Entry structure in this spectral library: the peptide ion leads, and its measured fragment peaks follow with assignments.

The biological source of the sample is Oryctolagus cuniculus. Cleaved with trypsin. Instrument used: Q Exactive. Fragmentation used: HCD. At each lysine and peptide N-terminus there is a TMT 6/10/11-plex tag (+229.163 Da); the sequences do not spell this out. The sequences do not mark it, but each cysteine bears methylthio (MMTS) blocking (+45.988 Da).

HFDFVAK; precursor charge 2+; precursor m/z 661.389
112.962 16
116.135 15
116.198 13
120.081 28 immonium F
131.355 13
133.808 16
161.357 16
183.076 32
188.160 16
200.103 25
207.598 13
229.168 15
230.170 100 tag ion
232.814 16
257.318 13
276.972 13
307.579 13
315.973 16
339.232 20 a1
354.010 13
367.228 19 b1
376.275 59 y1
420.993 15
447.311 21 y2
516.702 15
529.286 15
530.756 14
546.380 14 y3
629.323 28 b3
678.466 18
693.450 21 y4
786.172 17
815.988 16
876.304 16
912.857 16
954.719 16
1324.155 17
Probability: 0.95